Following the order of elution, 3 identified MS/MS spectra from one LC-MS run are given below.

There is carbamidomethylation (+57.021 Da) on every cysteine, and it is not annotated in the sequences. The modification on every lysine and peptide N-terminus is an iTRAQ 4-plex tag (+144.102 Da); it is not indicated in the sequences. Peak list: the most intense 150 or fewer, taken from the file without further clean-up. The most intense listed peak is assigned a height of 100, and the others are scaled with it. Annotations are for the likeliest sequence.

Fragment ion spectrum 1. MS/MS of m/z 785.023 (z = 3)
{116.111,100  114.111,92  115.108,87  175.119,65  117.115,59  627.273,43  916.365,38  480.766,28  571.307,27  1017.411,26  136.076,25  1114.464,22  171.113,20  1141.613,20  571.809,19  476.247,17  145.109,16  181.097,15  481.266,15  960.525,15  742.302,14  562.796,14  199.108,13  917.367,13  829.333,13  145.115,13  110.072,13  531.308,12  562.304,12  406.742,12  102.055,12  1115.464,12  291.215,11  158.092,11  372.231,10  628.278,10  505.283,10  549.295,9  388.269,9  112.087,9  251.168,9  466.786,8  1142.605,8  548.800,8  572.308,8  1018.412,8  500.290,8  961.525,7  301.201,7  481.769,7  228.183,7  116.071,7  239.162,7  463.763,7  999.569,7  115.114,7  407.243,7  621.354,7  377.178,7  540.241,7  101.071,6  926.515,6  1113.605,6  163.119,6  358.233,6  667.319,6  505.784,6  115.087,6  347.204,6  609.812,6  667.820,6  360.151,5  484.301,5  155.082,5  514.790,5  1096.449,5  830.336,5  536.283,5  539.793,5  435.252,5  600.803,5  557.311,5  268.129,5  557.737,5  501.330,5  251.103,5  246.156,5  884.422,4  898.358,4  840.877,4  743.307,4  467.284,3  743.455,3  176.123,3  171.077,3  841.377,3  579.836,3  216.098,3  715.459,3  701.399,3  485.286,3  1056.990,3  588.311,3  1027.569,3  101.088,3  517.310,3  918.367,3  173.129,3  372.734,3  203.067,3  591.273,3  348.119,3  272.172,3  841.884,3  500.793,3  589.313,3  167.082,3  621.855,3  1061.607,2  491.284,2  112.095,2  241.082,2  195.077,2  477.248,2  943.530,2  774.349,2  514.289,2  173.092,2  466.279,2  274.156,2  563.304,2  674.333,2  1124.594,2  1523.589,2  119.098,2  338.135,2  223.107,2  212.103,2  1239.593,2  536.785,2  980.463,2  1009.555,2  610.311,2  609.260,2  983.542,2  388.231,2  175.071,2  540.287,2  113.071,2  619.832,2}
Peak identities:
175.119	y1 +R
377.178	y3 +SD
540.241	y4 +Y
627.273	y5 +S
742.302	y6 +D
829.333	y7 +S
916.365	y8 +S
1017.411	y9 +T
1114.464	y10 +P
557.737	y10++
501.330	b3 +LSR
251.168	b3++
743.455	b5 +LE
372.231	b5++
1239.593	b10
158.092	y1-NH3
360.151	y3-NH3
609.260	y5-H2O
898.358	y8-H2O
1096.449	y10-H2O
484.301	b3-NH3
406.742	b6-H3PO4++
435.252	b7-H3PO4++
926.515	b8-H3PO4
463.763	b8-H3PO4++
1027.569	b9-H3PO4
514.289	b9-H3PO4++
1141.613	b10-H3PO4
571.307	b10-H3PO4++
619.832	b11-H3PO4++
715.459	a5
171.113	internal PT-CO
175.071	internal SS
181.097	internal PT-H2O
199.108	internal PT
203.067	internal SD
212.103	internal NP
216.098	internal TN
223.107	internal SY-CO
251.103	internal SY
338.135	internal SYS
102.055	immonium E
112.087	immonium R-NH3
136.076	immonium Y
145.109	whole tag
114.111	reporter ion
115.108	reporter ion
115.114	reporter ion
116.111	reporter ion
117.115	reporter ion
176.123	y1 M+1
372.734	b5++ M+1
407.243	b6-H3PO4++ M+1
571.809	b10-H3PO4++ M+1
572.308	b10-H3PO4++ M+2
628.278	y5 M+1
743.307	y6 M+1
830.336	y7 M+1
917.367	y8 M+1
918.367	y8 M+2
1018.412	y9 M+1
1115.464	y10 M+1
Possible identities:
  LSRLES(ph)GGTNPTSSDSYSDR (near certain)
Order not shown by the fragments: L1-R3, L4-E5, S6-N10, S18-D19

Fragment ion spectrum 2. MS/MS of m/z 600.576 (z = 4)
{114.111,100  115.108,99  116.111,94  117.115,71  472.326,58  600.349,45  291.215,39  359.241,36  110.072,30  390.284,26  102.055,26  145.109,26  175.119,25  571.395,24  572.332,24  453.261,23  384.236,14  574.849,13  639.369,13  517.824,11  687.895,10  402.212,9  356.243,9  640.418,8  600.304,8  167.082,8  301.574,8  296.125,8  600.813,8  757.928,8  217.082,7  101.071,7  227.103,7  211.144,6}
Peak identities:
291.215	y1 +K
390.284	y2 +V
517.824	y7++
574.849	y8++ +N
639.369	y9++ +E
687.895	y10++ +P
359.241	b2 +TL
472.326	b3 +I
571.395	b4 +V
757.928	y12-H3PO4++
640.418	b5-H2O
217.082	internal SE
227.103	internal PE
102.055	immonium E
145.109	whole tag
114.111	reporter ion
115.108	reporter ion
116.111	reporter ion
117.115	reporter ion
Possible identities:
  TLIVSEAS(ph)PENGKESVVK (very likely)
  TLIVS(ph)EASPENGKESVVK (long shot)
Positional isomers that this scan does not fully resolve.
Order not shown by the fragments: T1-L2, S5-S8, G12-V16

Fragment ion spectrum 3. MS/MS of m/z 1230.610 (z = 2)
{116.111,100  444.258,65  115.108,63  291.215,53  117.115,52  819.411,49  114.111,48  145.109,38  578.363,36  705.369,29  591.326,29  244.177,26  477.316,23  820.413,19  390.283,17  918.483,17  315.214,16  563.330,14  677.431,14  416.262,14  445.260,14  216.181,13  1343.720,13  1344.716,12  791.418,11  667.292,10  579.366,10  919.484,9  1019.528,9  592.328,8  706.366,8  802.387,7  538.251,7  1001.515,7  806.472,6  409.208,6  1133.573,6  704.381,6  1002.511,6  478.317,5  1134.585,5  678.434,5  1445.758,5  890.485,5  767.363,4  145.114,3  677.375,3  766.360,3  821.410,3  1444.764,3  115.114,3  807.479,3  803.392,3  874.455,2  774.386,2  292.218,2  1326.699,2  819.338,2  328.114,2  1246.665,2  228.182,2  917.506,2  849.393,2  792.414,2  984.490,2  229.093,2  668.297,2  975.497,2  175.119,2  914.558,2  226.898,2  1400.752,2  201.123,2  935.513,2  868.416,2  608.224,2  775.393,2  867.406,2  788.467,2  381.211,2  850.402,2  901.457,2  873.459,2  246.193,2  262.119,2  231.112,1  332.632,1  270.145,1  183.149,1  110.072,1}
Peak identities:
291.215	y1 +K
390.283	y2 +V
477.316	y3 +S
578.363	y4 +T
677.431	y5 +V
806.472	y6 +E
935.513	y7 +E
244.177	b1 +V
315.214	b2 +A
444.258	b3 +E
591.326	b4 +F
705.369	b5 +N
819.411	b6 +N
918.483	b7 +V
1019.528	b8 +T
788.467	y6-H2O
917.506	y7-H2O
1133.573	y9-H3PO4
1246.665	y10-H3PO4
1343.720	y11-H3PO4
1444.764	y12-H3PO4
802.387	b6-NH3
901.457	b7-NH3
1001.515	b8-H2O
216.181	a1
416.262	a3
563.330	a4
677.375	a5
791.418	a6
890.485	a7
201.123	internal VT
229.093	internal NN
262.119	internal FN
145.109	whole tag
114.111	reporter ion
115.108	reporter ion
115.114	reporter ion
116.111	reporter ion
117.115	reporter ion
292.218	y1 M+1
445.260	b3 M+1
478.317	y3 M+1
579.366	y4 M+1
592.328	b4 M+1
678.434	y5 M+1
706.366	b5 M+1
792.414	a6 M+1
803.392	b6-NH3 M+1
807.479	y6 M+1
820.413	b6 M+1
821.410	b6 M+2
919.484	b7 M+1
1002.511	b8-H2O M+1
1134.585	y9-H3PO4 M+1
1344.716	y11-H3PO4 M+1
Possible identities:
  VAEFNNVTPLS(ph)EEEVTSVK (near certain)
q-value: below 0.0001
Order not shown by the fragments: P9-E12

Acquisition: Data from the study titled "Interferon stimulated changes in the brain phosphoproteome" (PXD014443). Organism(s): Mus musculus. The study asks how type I interferon (IFN-α) changes protein phosphorylation in the brain. Primary mouse microglia and astrocytes were treated with IFN-α for 0, 5, 15 and 30 min, and cerebella of transgenic GIFN39 mice with brain-targeted IFN-α production were compared with wild-type mice. Conditions were multiplexed with isobaric labels, and peptides were split into phospho-enriched and non-phosphorylated populations with HILIC fractionation. Experimental condition: material: primary astrocytes; extract: singly phosphorylated peptides; fraction: 2. Proteolysis was carried out with trypsin. Mass spectrometer used: Q Exactive.